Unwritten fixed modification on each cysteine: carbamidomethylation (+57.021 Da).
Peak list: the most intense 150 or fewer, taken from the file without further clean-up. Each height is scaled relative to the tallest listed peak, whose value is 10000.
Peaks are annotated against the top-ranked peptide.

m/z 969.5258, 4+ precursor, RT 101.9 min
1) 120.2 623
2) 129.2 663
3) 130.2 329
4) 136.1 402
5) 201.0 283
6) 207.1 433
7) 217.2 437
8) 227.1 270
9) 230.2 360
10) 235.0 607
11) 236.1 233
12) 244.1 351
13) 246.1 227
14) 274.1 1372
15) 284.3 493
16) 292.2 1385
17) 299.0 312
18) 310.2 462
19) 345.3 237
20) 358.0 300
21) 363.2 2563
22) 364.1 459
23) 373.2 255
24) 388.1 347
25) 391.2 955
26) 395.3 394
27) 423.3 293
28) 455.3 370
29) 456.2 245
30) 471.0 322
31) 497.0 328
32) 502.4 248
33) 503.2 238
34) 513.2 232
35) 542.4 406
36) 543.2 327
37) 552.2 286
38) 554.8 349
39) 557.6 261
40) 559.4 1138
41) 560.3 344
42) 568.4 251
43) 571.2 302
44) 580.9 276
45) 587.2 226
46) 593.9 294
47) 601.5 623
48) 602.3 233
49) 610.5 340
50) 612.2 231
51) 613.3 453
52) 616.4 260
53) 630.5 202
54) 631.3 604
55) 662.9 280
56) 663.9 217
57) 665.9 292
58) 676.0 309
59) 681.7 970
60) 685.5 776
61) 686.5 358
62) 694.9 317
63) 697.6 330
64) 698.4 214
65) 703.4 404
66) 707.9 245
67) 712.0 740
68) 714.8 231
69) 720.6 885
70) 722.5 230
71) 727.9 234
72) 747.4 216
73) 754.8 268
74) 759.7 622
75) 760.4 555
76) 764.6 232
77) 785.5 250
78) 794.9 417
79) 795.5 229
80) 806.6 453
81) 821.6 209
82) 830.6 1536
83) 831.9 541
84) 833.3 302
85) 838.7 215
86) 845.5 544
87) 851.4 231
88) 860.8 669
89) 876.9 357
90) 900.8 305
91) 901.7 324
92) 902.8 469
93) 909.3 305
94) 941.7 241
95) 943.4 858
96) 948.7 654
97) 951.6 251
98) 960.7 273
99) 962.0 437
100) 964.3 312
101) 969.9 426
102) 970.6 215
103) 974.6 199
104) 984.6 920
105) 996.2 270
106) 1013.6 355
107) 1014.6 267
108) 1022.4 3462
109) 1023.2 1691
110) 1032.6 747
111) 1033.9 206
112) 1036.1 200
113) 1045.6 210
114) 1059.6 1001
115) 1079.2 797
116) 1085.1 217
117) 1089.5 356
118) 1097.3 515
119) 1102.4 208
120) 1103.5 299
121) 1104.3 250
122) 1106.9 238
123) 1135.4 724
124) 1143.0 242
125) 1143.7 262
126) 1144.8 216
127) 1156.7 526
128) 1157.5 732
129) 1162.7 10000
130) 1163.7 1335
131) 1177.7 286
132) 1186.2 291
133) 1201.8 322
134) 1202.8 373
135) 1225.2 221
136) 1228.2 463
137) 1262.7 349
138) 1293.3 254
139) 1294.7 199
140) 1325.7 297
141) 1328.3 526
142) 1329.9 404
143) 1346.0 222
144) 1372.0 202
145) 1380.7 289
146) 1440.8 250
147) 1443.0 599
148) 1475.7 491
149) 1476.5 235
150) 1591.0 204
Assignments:
559.4	y5
630.5	y6
1032.6	y10
1022.4	y19(2+)
681.7	y19(3+)
1059.6	y30(3+)
1162.7	y33(3+)
292.2	b3
391.2	b4
274.1	b3-H2O
363.2	a4
560.3	y5 isotope
Match: FSGVPVLLLTGHAEAVQIPEDLPVMTKPFASAELAAR (90%)
Mods: none
Chemical formula: C177H284N44O51S
Monoisotopic mass: 3874.0703 Da
Intensity explained: 31%
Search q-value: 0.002
Observed mass: 3874.074 Da

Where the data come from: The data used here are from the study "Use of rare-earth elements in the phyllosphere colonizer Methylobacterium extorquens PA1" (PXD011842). In terms of species, the sample is from Methylorubrum extorquens PA1. The sample: strain: PA1; material: bacterial cells. The proteins were cleaved with trypsin. Fragment spectra were generated by HCD and measured on Orbitrap Fusion. Fragment masses are of low resolution, good to about 0.5 m/z.